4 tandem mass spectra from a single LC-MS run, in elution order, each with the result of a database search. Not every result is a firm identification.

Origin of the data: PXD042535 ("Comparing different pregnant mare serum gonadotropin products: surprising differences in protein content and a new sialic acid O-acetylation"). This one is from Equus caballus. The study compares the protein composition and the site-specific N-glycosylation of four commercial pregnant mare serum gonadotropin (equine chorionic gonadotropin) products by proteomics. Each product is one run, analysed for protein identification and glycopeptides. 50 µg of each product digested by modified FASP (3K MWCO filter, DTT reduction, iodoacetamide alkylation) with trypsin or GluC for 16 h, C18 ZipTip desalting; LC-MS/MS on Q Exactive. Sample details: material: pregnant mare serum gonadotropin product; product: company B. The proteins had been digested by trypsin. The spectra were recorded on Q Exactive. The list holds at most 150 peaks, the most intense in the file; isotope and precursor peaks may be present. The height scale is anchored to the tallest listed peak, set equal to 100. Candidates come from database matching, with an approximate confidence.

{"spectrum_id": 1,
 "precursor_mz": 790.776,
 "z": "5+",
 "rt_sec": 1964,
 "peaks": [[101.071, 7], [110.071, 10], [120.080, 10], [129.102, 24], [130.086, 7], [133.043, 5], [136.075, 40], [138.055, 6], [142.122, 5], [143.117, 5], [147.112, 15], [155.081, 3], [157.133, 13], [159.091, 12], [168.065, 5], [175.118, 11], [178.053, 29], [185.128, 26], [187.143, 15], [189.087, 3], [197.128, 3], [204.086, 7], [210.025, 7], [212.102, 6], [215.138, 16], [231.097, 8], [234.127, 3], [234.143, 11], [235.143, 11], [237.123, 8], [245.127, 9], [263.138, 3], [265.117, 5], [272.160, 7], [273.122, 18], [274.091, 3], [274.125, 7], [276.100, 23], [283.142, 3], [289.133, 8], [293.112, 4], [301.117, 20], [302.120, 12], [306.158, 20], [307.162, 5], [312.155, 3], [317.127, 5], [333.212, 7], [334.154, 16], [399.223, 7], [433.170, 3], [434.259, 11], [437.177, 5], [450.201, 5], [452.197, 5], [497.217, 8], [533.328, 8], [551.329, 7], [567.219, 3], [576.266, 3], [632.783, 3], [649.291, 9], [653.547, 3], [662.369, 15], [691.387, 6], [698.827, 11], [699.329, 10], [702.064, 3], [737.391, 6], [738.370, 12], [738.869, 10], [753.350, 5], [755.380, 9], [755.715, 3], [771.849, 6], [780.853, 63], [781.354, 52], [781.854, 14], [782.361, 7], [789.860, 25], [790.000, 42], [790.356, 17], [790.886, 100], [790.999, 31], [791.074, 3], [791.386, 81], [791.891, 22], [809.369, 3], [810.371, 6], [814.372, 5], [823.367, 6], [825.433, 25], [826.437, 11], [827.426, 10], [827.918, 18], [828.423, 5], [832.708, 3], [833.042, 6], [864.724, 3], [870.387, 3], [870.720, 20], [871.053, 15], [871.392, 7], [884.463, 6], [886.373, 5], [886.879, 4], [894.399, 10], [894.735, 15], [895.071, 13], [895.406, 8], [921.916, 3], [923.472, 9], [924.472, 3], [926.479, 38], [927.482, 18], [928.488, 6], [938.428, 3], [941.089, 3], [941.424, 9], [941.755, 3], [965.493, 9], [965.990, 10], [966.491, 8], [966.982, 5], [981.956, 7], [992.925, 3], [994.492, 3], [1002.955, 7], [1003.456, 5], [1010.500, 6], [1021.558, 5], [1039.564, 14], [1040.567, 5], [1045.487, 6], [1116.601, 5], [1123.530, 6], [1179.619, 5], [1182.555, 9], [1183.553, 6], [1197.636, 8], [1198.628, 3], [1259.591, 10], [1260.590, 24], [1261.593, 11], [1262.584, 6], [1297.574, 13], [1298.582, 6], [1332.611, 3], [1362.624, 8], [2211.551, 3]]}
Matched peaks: {"147.11": "y1 +K", "234.14": "y2 +S", "333.21": "y3 +V", "434.26": "y4 +T", "533.33": "y5 +V", "662.37": "y6 +E", "825.43": "y7 +Y", "926.48": "y8 +T", "1039.56": "y9 +L", "1197.64": "y11 +SA", "215.14": "b2 +LT", "1362.62": "b11", "1045.49": "b17^2", "832.71": "b21^3", "870.72": "b22^3 +N", "894.40": "b23^3 +A", "129.10": "y1-H2O", "130.09": "y1-NH3", "1021.56": "y9-H2O", "1179.62": "y11-H2O", "197.13": "b2-H2O", "312.16": "b3-H2O", "187.14": "a2", "272.16": "int. SAL", "101.07": "immonium Q", "110.07": "immonium H", "120.08": "immonium F", "136.08": "immonium Y", "826.44": "y7 M+1", "833.04": "b21^3 M+1", "871.05": "b22^3 M+1", "871.39": "b22^3 M+2", "894.74": "b23^3 M+1", "895.07": "b23^3 M+2", "895.41": "b23^3 M+3", "927.48": "y8 M+1", "928.49": "y8 M+2", "1040.57": "y9 M+1"}
Best match: LTDQNQDRYEVPHEHVQSFN[Deamidated]GNAASALTYEVTVSK via the M+1 peak - leaning; alternatively LTDQNQDRYEVPHEHVQSFNGN[Deamidated]AASALTYEVTVSK via the M+1 peak - doubtful; alternatively LTDQNQDRYEVPHEHVQSFNGNAASALTYEVTVSK via the M+2 peak - doubtful
The extra dalton could be deamidation or an isotope peak.

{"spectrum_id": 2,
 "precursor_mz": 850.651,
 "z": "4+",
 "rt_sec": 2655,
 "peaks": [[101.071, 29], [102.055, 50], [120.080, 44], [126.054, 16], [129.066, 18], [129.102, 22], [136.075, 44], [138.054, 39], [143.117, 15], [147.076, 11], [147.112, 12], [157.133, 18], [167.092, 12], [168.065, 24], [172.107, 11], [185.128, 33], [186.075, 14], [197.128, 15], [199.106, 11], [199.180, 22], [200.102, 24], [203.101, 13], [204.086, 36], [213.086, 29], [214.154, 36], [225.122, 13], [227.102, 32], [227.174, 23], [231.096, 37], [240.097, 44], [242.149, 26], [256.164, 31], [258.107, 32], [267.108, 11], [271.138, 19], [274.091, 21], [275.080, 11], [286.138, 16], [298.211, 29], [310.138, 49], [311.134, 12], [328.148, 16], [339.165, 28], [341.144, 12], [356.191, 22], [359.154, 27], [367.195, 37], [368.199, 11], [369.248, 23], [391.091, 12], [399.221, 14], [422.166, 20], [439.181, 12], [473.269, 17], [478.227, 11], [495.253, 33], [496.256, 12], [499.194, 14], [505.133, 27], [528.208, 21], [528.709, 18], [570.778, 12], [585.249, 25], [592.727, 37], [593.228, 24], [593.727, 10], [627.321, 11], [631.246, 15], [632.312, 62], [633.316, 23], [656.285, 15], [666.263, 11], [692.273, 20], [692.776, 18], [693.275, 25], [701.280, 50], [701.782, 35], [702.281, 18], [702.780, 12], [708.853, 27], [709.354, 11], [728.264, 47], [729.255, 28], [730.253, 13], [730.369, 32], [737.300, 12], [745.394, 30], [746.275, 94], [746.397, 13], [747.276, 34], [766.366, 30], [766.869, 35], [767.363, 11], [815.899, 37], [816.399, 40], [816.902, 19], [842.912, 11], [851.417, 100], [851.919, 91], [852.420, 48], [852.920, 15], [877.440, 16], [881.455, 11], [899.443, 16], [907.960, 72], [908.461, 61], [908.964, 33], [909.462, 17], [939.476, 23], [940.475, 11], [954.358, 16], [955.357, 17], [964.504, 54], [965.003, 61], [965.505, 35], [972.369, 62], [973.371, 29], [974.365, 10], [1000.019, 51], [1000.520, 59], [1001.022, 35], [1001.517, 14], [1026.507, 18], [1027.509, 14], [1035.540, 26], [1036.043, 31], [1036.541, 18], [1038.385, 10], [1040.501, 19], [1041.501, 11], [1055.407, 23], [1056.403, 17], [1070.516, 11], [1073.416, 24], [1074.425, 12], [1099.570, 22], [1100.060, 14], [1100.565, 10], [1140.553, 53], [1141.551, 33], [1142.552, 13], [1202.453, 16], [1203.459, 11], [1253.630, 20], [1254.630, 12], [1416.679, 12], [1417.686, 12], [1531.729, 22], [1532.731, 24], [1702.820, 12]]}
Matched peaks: {"147.11": "y1 +K", "367.20": "y3 +GY", "495.25": "y4 +Q", "632.31": "y5 +H", "745.39": "y6 +I", "939.48": "y7 +H[Carbamidomethyl]", "1026.51": "y8 +S", "1140.55": "y9 +N", "570.78": "y9^2", "1253.63": "y10 +I", "627.32": "y10^2", "708.85": "y11^2 +Y", "1531.73": "y12 +D", "766.37": "y12^2", "815.90": "y13^2 +V", "907.96": "y15^2 +LA", "964.50": "y16^2 +L", "1000.02": "y17^2 +A", "1035.54": "y18^2 +A", "1099.57": "y19^2 +Q", "242.15": "b2 +QL", "356.19": "b3 +N", "631.25": "b5 +C[Carbamidomethyl]D", "746.28": "b6 +D", "972.37": "b8 +PE", "1073.42": "b9 +T", "1202.45": "b10 +E", "129.10": "y1-H2O", "147.08": "y2-NH3^2", "478.23": "y4-NH3", "842.91": "y14-NH3^2", "899.44": "y15-NH3^2", "225.12": "b2-NH3", "339.17": "b3-NH3", "499.19": "b4-NH3", "728.26": "b6-H2O", "729.26": "b6-NH3", "954.36": "b8-H2O", "1055.41": "b9-H2O", "101.07": "a1", "214.15": "a2", "157.13": "int. AL-CO", "172.11": "int. QA-CO", "185.13": "int. AL", "199.11": "int. PE-CO", "199.18": "int. LL-CO", "200.10": "int. QA", "203.10": "int. ET-CO", "213.09": "int. DP", "227.10": "int. PE", "227.17": "int. LL", "231.10": "int. ET", "240.10": "int. EQ-H2O", "256.16": "int. AAL", "258.11": "int. EQ", "271.14": "int. QAA", "275.08": "int. NC[Carbamidomethyl]", "286.14": "int. AVD", "298.21": "int. ALL", "310.14": "int. PET-H2O", "328.15": "int. PET", "341.14": "int. TEQ-H2O", "359.15": "int. TEQ", "369.25": "int. AALL", "391.09": "int. C[Carbamidomethyl]DD", "399.22": "int. LAVD", "505.13": "int. NC[Carbamidomethyl]DD", "585.25": "int. PETEQ", "656.29": "int. PETEQA", "102.06": "immonium E", "136.08": "immonium Y", "368.20": "y3 M+1", "496.26": "y4 M+1", "633.32": "y5 M+1", "709.35": "y11^2 M+1", "730.25": "b6-NH3 M+1", "746.40": "y6 M+1", "747.28": "b6 M+1", "766.87": "y12^2 M+1", "816.40": "y13^2 M+1", "816.90": "y13^2 M+2", "908.46": "y15^2 M+1", "908.96": "y15^2 M+2", "909.46": "y15^2 M+3", "940.48": "y7 M+1", "955.36": "b8-H2O M+1", "965.00": "y16^2 M+1", "965.51": "y16^2 M+2", "973.37": "b8 M+1", "1000.52": "y17^2 M+1", "1001.02": "y17^2 M+2", "1001.52": "y17^2 M+3", "1027.51": "y8 M+1", "1036.04": "y18^2 M+1", "1036.54": "y18^2 M+2", "1056.40": "b9-H2O M+1", "1074.43": "b9 M+1", "1141.55": "y9 M+1", "1142.55": "y9 M+2", "1203.46": "b10 M+1", "1254.63": "y10 M+1", "1532.73": "y12 M+1"}
Best match: QLNC[Carbamidomethyl]DDPETEQAALLAVDYINSH[Carbamidomethyl]IHQGYK - fairly confident

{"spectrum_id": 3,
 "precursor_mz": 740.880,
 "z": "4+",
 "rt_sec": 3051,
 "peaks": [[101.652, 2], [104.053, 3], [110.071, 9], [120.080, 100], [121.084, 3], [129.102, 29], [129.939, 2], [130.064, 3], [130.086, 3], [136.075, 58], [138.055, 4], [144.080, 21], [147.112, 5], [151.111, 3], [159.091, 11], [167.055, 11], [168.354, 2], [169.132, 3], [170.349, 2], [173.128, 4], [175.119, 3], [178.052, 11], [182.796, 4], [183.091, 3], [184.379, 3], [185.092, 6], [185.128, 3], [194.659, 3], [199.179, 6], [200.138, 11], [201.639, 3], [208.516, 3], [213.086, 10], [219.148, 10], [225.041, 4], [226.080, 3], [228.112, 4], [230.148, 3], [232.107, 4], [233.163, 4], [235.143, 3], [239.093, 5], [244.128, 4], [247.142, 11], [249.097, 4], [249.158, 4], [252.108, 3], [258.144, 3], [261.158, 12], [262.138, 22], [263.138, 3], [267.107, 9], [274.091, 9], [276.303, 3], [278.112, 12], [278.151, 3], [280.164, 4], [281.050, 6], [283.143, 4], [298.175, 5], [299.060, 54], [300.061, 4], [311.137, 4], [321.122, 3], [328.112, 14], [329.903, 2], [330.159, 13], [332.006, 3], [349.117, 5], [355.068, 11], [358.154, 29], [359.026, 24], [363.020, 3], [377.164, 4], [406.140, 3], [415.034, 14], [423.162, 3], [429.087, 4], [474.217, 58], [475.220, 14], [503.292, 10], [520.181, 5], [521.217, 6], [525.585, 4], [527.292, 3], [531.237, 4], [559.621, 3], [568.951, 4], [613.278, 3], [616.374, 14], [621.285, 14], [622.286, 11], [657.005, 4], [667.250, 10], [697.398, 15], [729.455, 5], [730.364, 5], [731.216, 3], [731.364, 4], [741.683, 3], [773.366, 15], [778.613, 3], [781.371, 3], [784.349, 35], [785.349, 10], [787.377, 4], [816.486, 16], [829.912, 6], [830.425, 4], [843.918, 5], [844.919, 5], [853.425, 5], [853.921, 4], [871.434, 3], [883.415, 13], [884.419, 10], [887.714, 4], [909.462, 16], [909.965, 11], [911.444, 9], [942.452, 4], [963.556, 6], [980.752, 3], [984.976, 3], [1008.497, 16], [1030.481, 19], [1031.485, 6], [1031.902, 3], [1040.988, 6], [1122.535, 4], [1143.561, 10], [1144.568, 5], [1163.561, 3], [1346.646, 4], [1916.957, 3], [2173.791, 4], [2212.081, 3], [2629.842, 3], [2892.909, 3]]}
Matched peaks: {"147.11": "y1 +K", "262.14": "y2 +D", "377.16": "y3 +D", "474.22": "y4 +P", "621.29": "y5 +F", "784.35": "y6 +Y", "883.42": "y7 +V", "1030.48": "y8 +F", "1143.56": "y9 +L", "267.11": "b2 +EH", "730.36": "b6", "568.95": "b14^3", "909.46": "b15^2 +I", "129.10": "y1-H2O", "130.09": "y1-NH3", "244.13": "y2-H2O", "249.10": "b2-H2O", "613.28": "b5-H2O", "787.38": "b13-H2O^2", "843.92": "b14-H2O^2", "280.16": "int. PSI-H2O", "298.18": "int. PSI", "328.11": "int. PDD", "110.07": "immonium H", "120.08": "immonium F", "136.08": "immonium Y", "159.09": "immonium W", "121.08": "immonium F M+1", "475.22": "y4 M+1", "622.29": "y5 M+1", "731.36": "b6 M+1", "785.35": "y6 M+1", "884.42": "y7 M+1", "909.97": "b15^2 M+1", "1031.49": "y8 M+1", "1144.57": "y9 M+1"}
Best match: EHIGH[Carbamidomethyl]VWFTKDPSIILFVYFPDDK - leaning

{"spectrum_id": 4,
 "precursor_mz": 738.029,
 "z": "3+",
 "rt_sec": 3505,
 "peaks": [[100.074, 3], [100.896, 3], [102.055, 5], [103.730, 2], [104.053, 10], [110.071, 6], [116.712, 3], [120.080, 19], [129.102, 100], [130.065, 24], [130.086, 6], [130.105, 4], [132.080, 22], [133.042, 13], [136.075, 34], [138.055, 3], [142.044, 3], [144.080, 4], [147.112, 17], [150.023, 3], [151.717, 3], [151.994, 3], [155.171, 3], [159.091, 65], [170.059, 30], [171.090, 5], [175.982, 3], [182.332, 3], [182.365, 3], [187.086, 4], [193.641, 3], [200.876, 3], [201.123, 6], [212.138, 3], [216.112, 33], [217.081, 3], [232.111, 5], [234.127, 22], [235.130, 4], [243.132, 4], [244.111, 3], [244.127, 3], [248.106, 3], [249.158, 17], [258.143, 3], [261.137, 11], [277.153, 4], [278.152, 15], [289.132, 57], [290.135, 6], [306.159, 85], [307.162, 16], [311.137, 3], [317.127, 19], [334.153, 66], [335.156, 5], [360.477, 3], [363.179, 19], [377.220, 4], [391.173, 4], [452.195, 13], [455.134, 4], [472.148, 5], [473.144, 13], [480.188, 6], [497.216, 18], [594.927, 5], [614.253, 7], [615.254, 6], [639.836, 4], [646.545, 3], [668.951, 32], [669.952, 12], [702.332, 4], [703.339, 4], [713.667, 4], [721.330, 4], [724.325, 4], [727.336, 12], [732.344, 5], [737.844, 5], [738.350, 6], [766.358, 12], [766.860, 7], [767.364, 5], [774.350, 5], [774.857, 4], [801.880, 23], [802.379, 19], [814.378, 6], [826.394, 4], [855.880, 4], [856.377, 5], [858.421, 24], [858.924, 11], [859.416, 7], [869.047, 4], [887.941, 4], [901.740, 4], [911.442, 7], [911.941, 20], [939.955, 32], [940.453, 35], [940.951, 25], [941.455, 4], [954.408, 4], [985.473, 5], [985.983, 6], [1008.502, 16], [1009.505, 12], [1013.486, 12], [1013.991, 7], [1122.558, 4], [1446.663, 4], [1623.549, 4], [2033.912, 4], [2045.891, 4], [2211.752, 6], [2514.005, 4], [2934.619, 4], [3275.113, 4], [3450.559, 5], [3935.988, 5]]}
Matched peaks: {"147.11": "y1 +K", "278.15": "y2 +M", "377.22": "y3 +V", "911.44": "y7", "1008.50": "y8 +P", "702.33": "y11^2 +SH[Carbamidomethyl]N", "766.36": "y13^2 +GA", "801.88": "y14^2 +A", "858.42": "y15^2 +I", "939.96": "y16^2 +Y", "1013.49": "y17^2 +F", "334.15": "b2 +WF", "497.22": "b3 +Y", "129.10": "y1-H2O", "130.09": "y1-NH3", "306.16": "a2", "732.34": "prec-NH3^3", "243.13": "int. LE", "249.16": "int. YI-CO", "277.15": "int. YI", "311.14": "int. FY", "102.06": "immonium E", "104.05": "immonium M", "110.07": "immonium H", "120.08": "immonium F", "136.08": "immonium Y", "159.09": "immonium W", "130.11": "y1-H2O M+1", "307.16": "a2 M+1", "335.16": "b2 M+1", "766.86": "y13^2 M+1", "767.36": "y13^2 M+2", "802.38": "y14^2 M+1", "858.92": "y15^2 M+1", "940.45": "y16^2 M+1", "940.95": "y16^2 M+2", "941.46": "y16^2 M+3", "1009.51": "y8 M+1", "1013.99": "y17^2 M+1"}
Best match: WFYIAGASH[Carbamidomethyl]NPEYLEVMK - tentative